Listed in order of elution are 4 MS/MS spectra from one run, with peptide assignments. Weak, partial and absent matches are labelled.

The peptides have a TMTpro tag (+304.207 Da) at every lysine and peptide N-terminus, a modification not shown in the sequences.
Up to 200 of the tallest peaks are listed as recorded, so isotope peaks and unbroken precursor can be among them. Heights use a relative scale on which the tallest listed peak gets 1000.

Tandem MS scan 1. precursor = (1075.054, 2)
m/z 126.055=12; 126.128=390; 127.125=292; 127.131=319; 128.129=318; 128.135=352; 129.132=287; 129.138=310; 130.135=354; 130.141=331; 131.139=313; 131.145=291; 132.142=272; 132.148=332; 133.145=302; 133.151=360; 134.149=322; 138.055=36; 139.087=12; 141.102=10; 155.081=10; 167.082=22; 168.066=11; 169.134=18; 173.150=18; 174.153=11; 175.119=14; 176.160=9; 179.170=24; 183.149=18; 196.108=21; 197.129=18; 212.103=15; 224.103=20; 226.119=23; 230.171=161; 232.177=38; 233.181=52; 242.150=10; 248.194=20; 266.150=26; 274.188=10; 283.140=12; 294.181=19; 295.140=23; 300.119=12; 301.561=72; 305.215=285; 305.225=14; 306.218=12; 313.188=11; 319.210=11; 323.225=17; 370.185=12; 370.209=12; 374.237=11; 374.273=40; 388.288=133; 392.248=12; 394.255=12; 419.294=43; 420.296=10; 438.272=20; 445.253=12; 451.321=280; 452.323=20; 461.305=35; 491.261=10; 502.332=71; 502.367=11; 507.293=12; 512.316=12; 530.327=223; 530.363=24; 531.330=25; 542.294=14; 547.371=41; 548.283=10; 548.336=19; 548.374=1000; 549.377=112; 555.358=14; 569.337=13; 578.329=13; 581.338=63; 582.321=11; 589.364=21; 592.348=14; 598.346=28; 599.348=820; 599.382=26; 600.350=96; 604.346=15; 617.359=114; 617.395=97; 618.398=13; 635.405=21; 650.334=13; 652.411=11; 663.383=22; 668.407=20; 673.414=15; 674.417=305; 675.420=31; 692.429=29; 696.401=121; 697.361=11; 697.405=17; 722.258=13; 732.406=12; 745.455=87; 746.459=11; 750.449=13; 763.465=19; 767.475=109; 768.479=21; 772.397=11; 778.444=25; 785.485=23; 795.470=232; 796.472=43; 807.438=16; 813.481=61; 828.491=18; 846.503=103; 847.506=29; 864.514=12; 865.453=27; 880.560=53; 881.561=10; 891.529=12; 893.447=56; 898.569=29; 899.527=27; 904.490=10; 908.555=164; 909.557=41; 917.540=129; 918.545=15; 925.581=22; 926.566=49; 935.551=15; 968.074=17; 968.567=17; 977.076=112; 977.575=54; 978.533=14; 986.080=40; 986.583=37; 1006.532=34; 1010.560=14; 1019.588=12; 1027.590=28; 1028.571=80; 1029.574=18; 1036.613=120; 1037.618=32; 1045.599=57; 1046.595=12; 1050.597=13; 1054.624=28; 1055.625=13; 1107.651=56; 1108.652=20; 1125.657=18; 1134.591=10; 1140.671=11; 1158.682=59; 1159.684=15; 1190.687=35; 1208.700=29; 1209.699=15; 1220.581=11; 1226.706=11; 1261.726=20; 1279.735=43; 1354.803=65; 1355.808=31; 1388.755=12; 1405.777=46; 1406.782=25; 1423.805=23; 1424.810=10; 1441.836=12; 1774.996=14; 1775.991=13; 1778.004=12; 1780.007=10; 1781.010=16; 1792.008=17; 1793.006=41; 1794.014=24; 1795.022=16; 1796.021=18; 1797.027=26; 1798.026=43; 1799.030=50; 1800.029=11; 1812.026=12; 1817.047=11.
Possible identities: {"RMSS[Phospho]EGPPRMSPK at M+1": 0.10, "RMS[Phospho]SEGPPRMSPK at M+1": 0.10, "RMSSEGPPRMS[Phospho]PK at M+1": 0.05, "something unlisted": 0.75}
Fragment ions under the best match: 126.128 tag reporter, 127.125 tag reporter, 127.131 tag reporter, 128.129 tag reporter, 128.135 tag reporter, 129.132 tag reporter, 129.138 tag reporter, 130.135 tag reporter, 130.141 tag reporter, 131.139 tag reporter, 131.145 tag reporter, 132.142 tag reporter, 132.148 tag reporter, 133.145 tag reporter, 133.151 tag reporter, 134.149 tag reporter, 305.215 intact tag, 306.218 intact tag isotope, 451.321 y1, 452.323 y1 isotope, 530.363 y2-H2O, 548.374 y2, 549.377 y2 isotope, 578.329 y8-H2O++, 592.348 b2, 617.395 y3-H2O, 618.398 y3-H2O isotope, 635.405 y3, 1019.588 y6

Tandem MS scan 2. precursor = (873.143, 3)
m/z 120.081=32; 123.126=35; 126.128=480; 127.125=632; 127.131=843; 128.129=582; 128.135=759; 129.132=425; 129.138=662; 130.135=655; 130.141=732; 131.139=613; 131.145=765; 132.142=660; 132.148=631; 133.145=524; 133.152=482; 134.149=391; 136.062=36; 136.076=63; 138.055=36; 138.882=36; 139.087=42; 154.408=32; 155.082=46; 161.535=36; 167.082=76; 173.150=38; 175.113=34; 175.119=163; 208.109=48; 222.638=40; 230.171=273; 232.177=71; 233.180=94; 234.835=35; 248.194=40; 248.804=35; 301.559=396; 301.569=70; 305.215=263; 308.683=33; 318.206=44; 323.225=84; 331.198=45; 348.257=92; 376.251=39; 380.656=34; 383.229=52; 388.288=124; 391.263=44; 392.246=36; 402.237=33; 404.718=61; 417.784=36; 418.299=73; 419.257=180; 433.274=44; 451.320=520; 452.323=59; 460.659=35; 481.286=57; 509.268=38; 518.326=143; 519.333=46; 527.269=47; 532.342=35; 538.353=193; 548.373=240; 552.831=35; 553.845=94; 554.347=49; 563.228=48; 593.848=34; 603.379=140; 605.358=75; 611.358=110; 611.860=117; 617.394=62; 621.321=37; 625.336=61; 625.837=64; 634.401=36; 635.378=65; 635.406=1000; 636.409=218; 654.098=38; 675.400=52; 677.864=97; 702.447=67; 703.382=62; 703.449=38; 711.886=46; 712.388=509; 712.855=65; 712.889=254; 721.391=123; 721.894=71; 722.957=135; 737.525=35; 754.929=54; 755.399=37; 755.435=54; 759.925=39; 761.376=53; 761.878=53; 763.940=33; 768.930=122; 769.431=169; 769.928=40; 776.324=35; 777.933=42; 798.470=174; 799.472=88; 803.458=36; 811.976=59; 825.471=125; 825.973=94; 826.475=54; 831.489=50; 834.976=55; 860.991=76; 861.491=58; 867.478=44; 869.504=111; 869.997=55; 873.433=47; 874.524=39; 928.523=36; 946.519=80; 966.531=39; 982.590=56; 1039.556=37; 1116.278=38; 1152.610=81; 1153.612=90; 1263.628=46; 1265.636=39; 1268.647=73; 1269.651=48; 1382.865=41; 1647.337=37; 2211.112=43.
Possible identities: {"NVSKS[Phospho]DSDLIAYPSK at M+1": 0.95}
Modified residues: phosphorylation on S5; Explained intensity: 73%; Bonds covered: 10 of 14; Species: Mus musculus
Fragment ions: 126.128 tag reporter, 127.125 tag reporter, 127.131 tag reporter, 128.129 tag reporter, 128.135 tag reporter, 129.132 tag reporter, 129.138 tag reporter, 130.135 tag reporter, 130.141 tag reporter, 131.139 tag reporter, 131.145 tag reporter, 132.142 tag reporter, 132.148 tag reporter, 133.145 tag reporter, 133.152 tag reporter, 134.149 tag reporter, 136.076 imm(Y), 305.215 intact tag, 318.206 y3++, 391.263 a1, 419.257 b1, 451.320 y1, 452.323 y1 isotope, 518.326 b2, 519.333 b2 isotope, 538.353 y2, 553.845 b5-H3PO4++, 554.347 b5-H3PO4++ isotope, 605.358 b3, 611.358 b6-H3PO4++, 611.860 b6-H3PO4++ isotope, 617.394 y3-H2O, 635.406 y3, 636.409 y3 isotope, 712.388 b8-H3PO4++, 712.889 b8-H3PO4++ isotope, 761.376 b8++, 761.878 b8++ isotope, 768.930 b9-H3PO4++, 769.431 b9-H3PO4++ isotope, 769.928 b9-H3PO4++ 2nd isotope, 798.470 y4, 799.472 y4 isotope, 825.471 b10-H3PO4++, 825.973 b10-H3PO4++ isotope, 826.475 b10-H3PO4++ 2nd isotope, 860.991 b11-H3PO4++, 861.491 b11-H3PO4++ isotope, 869.504 y5, 982.590 y6

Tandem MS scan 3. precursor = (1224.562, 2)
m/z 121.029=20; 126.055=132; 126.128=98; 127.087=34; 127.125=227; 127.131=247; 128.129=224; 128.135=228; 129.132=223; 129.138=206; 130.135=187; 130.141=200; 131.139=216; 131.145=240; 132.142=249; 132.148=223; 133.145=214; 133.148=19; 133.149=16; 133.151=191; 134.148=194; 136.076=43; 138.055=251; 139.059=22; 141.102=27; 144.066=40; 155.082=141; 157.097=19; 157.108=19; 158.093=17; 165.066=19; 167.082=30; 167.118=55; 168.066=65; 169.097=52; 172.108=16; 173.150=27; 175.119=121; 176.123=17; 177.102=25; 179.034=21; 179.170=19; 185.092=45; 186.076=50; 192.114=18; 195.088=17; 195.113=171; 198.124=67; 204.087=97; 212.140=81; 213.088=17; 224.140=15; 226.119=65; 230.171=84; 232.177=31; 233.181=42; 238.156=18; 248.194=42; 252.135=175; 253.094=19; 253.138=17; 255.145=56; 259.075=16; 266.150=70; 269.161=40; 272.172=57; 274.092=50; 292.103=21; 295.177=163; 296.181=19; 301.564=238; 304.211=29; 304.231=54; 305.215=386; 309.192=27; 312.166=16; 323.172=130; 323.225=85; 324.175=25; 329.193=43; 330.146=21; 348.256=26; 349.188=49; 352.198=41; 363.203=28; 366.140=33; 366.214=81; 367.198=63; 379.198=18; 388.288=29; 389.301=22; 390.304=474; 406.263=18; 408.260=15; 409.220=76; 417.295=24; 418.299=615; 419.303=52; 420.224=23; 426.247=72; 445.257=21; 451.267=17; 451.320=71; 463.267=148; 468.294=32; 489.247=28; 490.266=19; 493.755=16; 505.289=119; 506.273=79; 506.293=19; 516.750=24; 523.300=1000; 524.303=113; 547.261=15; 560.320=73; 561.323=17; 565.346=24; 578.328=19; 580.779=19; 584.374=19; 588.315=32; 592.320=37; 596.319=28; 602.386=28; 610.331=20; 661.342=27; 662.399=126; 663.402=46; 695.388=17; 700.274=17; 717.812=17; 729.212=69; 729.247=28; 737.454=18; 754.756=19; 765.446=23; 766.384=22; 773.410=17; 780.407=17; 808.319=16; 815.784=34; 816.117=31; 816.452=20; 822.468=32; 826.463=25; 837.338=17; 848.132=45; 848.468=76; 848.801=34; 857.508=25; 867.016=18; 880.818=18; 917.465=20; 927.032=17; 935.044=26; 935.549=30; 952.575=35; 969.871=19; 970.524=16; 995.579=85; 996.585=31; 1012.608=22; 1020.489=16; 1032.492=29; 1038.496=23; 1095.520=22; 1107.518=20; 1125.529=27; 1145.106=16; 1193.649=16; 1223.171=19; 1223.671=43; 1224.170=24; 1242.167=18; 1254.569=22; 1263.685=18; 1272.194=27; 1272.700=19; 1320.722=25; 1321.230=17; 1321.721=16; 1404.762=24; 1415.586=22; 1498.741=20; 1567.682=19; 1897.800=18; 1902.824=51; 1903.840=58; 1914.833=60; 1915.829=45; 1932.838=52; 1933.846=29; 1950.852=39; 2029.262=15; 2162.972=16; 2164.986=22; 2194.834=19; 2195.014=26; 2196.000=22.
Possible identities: {"TPMSVLQQTGGS[Phospho]MM[Oxidation]DGPGPR at M+1": 0.25, "TPMSVLQQTGGS[Phospho]M[Oxidation]MDGPGPR at M+1": 0.15, "TPM[Oxidation]SVLQQTGGS[Phospho]MMDGPGPR at M+1": 0.10, "TPMSVLQQT[Phospho]GGSM[Oxidation]MDGPGPR at M+1": 0.05, "something unlisted": 0.45}
Fragment ions under the best match: 126.128 tag reporter, 127.125 tag reporter, 127.131 tag reporter, 128.129 tag reporter, 128.135 tag reporter, 129.132 tag reporter, 129.138 tag reporter, 130.135 tag reporter, 130.141 tag reporter, 131.139 tag reporter, 131.145 tag reporter, 132.142 tag reporter, 132.148 tag reporter, 133.145 tag reporter, 133.148 tag reporter, 133.149 tag reporter, 133.151 tag reporter, 134.148 tag reporter, 157.108 y1-H2O, 158.093 y1-NH3, 175.119 y1, 176.123 y1 isotope, 255.145 y2-NH3, 272.172 y2, 305.215 intact tag, 312.166 y3-NH3, 329.193 y3, 406.263 b1, 409.220 y4-NH3, 426.247 y4, 1404.762 b11

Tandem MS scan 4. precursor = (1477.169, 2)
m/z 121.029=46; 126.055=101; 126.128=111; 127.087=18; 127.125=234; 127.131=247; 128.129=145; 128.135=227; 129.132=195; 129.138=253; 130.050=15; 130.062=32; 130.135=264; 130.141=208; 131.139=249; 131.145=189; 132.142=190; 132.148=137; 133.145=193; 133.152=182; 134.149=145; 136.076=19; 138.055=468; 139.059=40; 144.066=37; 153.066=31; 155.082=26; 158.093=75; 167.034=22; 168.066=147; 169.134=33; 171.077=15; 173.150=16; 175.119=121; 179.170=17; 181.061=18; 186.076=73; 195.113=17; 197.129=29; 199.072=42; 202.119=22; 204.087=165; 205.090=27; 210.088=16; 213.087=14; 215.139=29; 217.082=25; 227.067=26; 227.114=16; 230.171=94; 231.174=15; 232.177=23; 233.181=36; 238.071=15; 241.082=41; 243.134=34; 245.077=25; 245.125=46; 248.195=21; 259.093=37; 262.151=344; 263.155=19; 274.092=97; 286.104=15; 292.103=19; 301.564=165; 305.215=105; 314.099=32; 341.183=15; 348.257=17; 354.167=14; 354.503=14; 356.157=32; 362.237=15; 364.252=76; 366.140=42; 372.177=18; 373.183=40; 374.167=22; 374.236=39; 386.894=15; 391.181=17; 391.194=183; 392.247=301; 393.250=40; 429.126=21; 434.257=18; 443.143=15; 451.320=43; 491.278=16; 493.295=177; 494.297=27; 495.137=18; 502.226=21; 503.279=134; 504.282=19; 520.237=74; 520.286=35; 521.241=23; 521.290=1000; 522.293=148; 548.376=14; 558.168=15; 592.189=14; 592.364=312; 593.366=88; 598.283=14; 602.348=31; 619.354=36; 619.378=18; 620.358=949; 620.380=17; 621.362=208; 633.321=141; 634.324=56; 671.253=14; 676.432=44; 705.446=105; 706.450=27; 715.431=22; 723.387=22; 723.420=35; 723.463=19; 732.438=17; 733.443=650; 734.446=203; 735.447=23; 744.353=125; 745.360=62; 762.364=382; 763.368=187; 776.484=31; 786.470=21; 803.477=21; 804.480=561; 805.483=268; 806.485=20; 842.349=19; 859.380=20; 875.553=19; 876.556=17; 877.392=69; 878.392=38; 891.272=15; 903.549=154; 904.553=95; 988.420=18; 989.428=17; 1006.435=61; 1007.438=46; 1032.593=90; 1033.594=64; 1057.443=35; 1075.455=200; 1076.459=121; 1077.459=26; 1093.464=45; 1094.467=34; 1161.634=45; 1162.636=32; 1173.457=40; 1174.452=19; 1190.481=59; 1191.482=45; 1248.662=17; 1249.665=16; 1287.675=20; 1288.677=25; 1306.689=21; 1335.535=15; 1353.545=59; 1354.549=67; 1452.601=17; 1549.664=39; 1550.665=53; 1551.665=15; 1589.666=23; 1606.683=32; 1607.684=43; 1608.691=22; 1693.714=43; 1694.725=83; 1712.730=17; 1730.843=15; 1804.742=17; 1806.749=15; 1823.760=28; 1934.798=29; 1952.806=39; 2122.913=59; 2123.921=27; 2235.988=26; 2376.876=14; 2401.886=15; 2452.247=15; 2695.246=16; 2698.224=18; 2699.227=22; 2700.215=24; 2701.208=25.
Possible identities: {"SEVIAVEESGPVYDS[Phospho]EDELEESR at M+1": 0.90, "SEVIAVEES[Phospho]GPVYDSEDELEESR at M+1": 0.05}
Modified residues: phosphorylation on S15; Explained intensity: 80%; Bonds covered: 17 of 22; Species: Mus musculus
Fragment ions under the best match: 126.128 tag reporter, 127.087 int GP-CO, 127.125 tag reporter, 127.131 tag reporter, 128.129 tag reporter, 128.135 tag reporter, 129.132 tag reporter, 129.138 tag reporter, 130.135 tag reporter, 130.141 tag reporter, 131.139 tag reporter, 131.145 tag reporter, 132.142 tag reporter, 132.148 tag reporter, 133.145 tag reporter, 133.152 tag reporter, 134.149 tag reporter, 136.076 imm(Y), 155.082 int GP, 158.093 y1-NH3, 169.134 int PV-CO, 175.119 y1, 197.129 int PV, 199.072 int ES-H2O, 215.139 int EL-CO, 217.082 int ES, 227.067 int ED-H2O, 241.082 int EE-H2O, 243.134 int EL, 245.077 int ED, 245.125 y2-NH3, 259.093 int EE, 262.151 y2, 263.155 y2 isotope, 305.215 intact tag, 341.183 int SGPV, 354.167 int ELE-H2O, 364.252 a1, 372.177 int ELE, 373.183 y3-H2O, 374.167 y3-NH3, 391.194 y3, 392.247 b1, 393.250 b1 isotope, 493.295 a2, 494.297 a2 isotope, 502.226 y4-H2O, 503.279 b2-H2O, 504.282 b2-H2O isotope, 520.237 y4, 521.241 y4 isotope, 521.290 b2, 522.293 b2 isotope, 592.364 a3, 593.366 a3 isotope, 602.348 b3-H2O, 620.358 b3, 621.362 b3 isotope, 633.321 y5, 634.324 y5 isotope, 705.446 a4, 706.450 a4 isotope, 715.431 b4-H2O, 733.443 b4, 734.446 b4 isotope, 735.447 b4 2nd isotope, 744.353 y6-H2O, 745.360 y6-H2O isotope, 762.364 y6, 763.368 y6 isotope, 776.484 a5, 786.470 b5-H2O, 804.480 b5, 805.483 b5 isotope, 806.485 b5 2nd isotope, 859.380 y7-H2O, 875.553 a6, 876.556 a6 isotope, 877.392 y7, 878.392 y7 isotope, 903.549 b6, 904.553 b6 isotope, 988.420 y8-H2O, 989.428 y8-H2O isotope, 1006.435 y8, 1007.438 y8 isotope, 1032.593 b7, 1033.594 b7 isotope, 1075.455 y9-H3PO4, 1076.459 y9-H3PO4 isotope, 1077.459 y9-H3PO4 2nd isotope, 1161.634 b8, 1162.636 b8 isotope, 1190.481 y10-H3PO4, 1191.482 y10-H3PO4 isotope, 1248.662 b9, 1249.665 b9 isotope, 1287.675 b10-H2O, 1288.677 b10-H2O isotope, 1353.545 y11-H3PO4, 1354.549 y11-H3PO4 isotope, 1549.664 y13-H3PO4, 1550.665 y13-H3PO4 isotope, 1551.665 y13-H3PO4 2nd isotope, 1606.683 y14-H3PO4, 1607.684 y14-H3PO4 isotope, 1608.691 y14-H3PO4 2nd isotope, 1693.714 y15-H3PO4, 1694.725 y15-H3PO4 isotope

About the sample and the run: The specimen is from Mus musculus. Brains lysed, digested, labeled with 16 TMT tags and pooled; basic pH RP fractionation, 95% phosphopeptide enrichment and 5% whole proteome; nano-LC 2.5 h (proteome) or 4 h (phospho) gradient on Q Exactive HF. The sample: material: brain. Proteins were digested with trypsin. Fragment spectra were generated by HCD and measured on Q Exactive HF.